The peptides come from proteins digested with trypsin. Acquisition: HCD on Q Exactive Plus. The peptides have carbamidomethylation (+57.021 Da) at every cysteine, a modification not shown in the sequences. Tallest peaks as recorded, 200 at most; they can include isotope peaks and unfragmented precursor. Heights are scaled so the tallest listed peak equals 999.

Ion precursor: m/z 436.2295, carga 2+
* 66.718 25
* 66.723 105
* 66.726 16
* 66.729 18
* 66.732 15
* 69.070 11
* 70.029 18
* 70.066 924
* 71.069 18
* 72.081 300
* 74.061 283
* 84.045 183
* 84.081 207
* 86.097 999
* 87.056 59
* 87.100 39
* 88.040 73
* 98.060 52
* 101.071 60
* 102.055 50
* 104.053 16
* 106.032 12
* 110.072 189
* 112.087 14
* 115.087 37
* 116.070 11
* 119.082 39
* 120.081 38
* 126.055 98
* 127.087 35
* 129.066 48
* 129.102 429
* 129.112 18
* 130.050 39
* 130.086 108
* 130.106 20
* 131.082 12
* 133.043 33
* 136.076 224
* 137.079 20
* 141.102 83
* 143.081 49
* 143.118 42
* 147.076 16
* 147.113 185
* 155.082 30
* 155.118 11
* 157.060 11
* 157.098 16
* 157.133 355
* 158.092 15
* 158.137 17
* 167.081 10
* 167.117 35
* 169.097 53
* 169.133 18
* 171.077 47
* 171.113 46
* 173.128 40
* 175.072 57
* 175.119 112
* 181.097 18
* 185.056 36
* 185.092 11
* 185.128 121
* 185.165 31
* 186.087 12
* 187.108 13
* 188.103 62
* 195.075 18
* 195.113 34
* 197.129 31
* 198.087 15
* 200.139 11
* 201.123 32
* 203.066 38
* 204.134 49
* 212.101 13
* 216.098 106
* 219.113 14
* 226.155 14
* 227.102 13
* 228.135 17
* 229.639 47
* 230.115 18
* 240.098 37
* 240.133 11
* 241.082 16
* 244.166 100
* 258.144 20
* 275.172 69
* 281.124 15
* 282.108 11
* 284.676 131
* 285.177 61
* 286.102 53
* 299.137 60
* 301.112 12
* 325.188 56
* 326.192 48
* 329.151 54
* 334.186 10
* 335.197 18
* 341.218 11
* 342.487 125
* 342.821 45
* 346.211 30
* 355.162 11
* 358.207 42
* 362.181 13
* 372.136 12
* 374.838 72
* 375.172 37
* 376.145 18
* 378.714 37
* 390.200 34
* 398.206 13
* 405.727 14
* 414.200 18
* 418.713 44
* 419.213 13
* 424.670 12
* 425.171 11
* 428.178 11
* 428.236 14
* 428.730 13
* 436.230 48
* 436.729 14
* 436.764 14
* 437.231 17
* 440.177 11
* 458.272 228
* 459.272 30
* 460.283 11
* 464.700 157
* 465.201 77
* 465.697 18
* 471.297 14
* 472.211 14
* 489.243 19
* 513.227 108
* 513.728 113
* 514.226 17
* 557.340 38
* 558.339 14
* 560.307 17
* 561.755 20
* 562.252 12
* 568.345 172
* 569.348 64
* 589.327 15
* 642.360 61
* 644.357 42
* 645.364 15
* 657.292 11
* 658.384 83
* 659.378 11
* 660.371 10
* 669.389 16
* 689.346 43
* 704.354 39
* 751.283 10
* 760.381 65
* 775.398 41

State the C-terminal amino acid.
Lysine, written K.

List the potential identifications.
DSTPINPK (confidence 99%)

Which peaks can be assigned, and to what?
  70.07 immonium P
  71.07 immonium P iso1
  74.06 immonium T
  84.08 immonium K-17
  86.10 immonium L/I
  87.06 immonium N
  87.10 immonium L/I iso1
  88.04 a1
  129.10 y1-18
  130.09 y1-17
  147.11 y1
  175.07 a2
  185.06 b2-18
  203.07 b2
  226.16 y2-18
  244.17 y2
  284.68 y5(2+)
  285.18 y5(2+) iso1
  286.10 b3-18
  325.19 int(PIN)
  335.20 y6(2+)
  358.21 y3
  378.71 y7(2+)
  436.23 precursor(2+)
  436.73 precursor(2+) iso1
  471.30 y4
  568.35 y5
  569.35 y5 iso1
  669.39 y6